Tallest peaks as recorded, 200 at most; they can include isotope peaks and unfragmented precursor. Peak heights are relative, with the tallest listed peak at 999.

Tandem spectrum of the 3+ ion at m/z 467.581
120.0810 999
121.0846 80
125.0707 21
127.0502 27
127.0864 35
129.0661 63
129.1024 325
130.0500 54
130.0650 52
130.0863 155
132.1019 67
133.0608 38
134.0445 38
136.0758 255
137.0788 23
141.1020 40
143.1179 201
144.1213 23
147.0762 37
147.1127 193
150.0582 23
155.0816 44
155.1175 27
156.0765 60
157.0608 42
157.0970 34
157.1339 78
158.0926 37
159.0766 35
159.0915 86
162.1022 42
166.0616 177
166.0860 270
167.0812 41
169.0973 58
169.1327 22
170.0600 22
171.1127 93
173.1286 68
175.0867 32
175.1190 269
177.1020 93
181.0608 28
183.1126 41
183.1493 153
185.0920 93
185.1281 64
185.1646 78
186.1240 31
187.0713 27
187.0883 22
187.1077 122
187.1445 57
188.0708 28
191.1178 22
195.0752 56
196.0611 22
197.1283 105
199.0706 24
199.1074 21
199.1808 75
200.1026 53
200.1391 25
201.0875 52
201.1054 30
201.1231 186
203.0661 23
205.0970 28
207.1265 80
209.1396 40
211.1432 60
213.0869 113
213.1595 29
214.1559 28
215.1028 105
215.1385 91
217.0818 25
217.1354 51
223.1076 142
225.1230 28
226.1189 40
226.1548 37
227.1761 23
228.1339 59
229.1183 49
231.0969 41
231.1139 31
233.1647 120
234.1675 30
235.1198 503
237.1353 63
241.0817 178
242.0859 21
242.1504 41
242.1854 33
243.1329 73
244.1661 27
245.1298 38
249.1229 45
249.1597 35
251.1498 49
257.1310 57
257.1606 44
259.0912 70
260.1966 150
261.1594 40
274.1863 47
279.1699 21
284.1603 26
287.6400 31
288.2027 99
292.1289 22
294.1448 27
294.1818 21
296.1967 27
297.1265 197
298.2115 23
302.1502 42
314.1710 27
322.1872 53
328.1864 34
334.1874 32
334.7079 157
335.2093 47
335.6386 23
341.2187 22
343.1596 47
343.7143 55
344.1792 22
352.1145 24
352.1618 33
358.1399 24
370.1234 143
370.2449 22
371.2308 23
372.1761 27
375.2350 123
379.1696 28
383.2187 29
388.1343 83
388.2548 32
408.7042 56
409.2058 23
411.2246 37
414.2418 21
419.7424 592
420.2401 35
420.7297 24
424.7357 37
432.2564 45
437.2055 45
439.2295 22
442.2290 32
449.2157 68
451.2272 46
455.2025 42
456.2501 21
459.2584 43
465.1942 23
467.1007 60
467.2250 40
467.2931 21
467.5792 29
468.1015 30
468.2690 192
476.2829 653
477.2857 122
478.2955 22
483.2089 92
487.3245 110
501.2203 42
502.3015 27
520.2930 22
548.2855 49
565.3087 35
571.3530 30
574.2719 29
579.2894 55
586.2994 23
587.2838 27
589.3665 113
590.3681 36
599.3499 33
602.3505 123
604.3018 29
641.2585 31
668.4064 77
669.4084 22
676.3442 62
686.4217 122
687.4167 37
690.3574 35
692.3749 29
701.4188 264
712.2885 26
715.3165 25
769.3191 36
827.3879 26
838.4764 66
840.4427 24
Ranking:
- EEELVDPLTTVR [99%]
Mods: none; Molecular formula: C60H101N15O23; Calculated monoisotopic mass: 1399.7195 Da; Cleavages seen: 9 of 11; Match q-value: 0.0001; Protein's organism: Mus musculus; Observed mass: 1399.721 Da; Cleavage: one end was not made by the enzyme; Order not shown by the fragments: V5-D6
Peak assignments: [(158.0926, "y1-NH3+"), (175.1190, "y1+"), (231.0969, "a2+"), (241.0817, "b2-H2O+"), (242.0859, "b2-H2O+ 13C"), (257.1606, "y2-NH3+"), (259.0912, "b2+"), (274.1863, "y2+"), (328.1864, "internal-LVD"), (334.7079, "y6-H2O++"), (335.2093, "y6-H2O++ 13C"), (343.7143, "y6++"), (370.1234, "b3-H2O+"), (372.1761, "internal-EEL"), (375.2350, "y3+"), (388.1343, "b3+"), (459.2584, "y4-NH3+"), (467.5792, "precursor+++"), (476.2829, "y4+"), (477.2857, "y4+ 13C"), (483.2089, "b4-H2O+"), (501.2203, "b4+"), (571.3530, "y5-H2O+"), (589.3665, "y5+"), (590.3681, "y5+ 13C"), (668.4064, "y6-H2O+"), (669.4084, "y6-H2O+ 13C"), (686.4217, "y6+"), (715.3165, "b6+")]

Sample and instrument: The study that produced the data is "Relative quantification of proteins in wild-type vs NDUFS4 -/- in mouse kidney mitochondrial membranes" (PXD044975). The sample is from Mus musculus. Conditions of this sample: material: kidney mitochondrial membranes; genotype: Ndufs4 knockout (-/-); health: Leigh syndrome model; time: age 4-5 weeks. The protease used was trypsin. The fragmentation method was HCD, and the measurements were made on Q Exactive HF.